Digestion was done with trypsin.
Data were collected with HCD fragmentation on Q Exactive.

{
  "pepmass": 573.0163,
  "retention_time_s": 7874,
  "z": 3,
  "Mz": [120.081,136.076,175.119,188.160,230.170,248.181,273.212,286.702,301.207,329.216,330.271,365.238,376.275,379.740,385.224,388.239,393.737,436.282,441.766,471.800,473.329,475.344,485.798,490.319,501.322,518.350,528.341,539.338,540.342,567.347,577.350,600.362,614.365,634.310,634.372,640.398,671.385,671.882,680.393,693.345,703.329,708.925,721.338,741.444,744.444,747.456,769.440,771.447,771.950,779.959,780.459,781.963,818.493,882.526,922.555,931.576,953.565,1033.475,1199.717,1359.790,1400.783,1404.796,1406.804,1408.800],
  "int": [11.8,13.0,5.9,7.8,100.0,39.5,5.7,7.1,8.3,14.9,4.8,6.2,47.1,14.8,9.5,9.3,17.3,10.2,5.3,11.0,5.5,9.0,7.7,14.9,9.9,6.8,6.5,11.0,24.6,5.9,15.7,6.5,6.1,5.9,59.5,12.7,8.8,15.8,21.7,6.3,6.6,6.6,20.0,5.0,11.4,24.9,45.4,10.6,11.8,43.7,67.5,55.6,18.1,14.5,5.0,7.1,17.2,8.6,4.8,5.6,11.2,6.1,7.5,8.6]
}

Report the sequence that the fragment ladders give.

For the precursor at m/z 573.0163 in charge state 3+, the neutral mass is 1716.027 Da.

y fragments, read from the C-terminus, starting with one water and one proton (19.018):
y1 376.275: +357.257 = K(+229.16)
y2 490.319: +114.044 = N
y3 577.350: +87.031 = S
y4 634.372: +57.022 = G
y5 747.456: +113.084 = L/I
y6 818.493: +71.037 = A
y7 931.576: +113.083 = L/I
Step from the final y ion to the whole peptide (MH+): 785.46 = an unassigned stretch

b ladder from the N-terminus, baseline proton = 1.007:
b1 301.207: +300.200 = A with the terminal +229.16
b2 388.239: +87.032 = S
b3 501.322: +113.083 = L/I

Joining the ladders at b 501.322 and y 931.576: 285.14 = a mass that would fit E + R, or V + W

Partial sequence: [+229.1629]-ASL<285.14>LALGSNK[+229.1629]. L stands for leucine or isoleucine, which have the same mass.

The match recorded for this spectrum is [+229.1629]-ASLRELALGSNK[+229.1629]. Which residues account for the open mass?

RE accounts for the 285.14 gap (calc. 285.144).
Its calculated mass is 1716.030 Da, and the precursor gives 1716.027.

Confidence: 99%
Fragment ions:
- 230.170: cleaved tag
- 634.372: y4
- 376.275: y1
- 769.440: b5-NH3
- 747.456: y5
- 818.493: y6
- 393.737: b5(2+)
- 953.565: b7-NH3
- 577.350: y3
- 490.319: y2
- 329.216: b4(2+)
- 882.526: b6-NH3
- 640.398: b4-NH3
- 501.322: b3
- 385.224: b5-NH3(2+)
- 388.239: b2
- 671.385: b11(2+)
- 301.207: b1
- 485.798: b7(2+)
- 931.576: y7
- 708.925: y11(2+)
- 614.365: b10(2+)
- 567.347: p-NH3(3+)
- 273.212: a1
- 473.329: a3
- 441.766: b6-NH3(2+)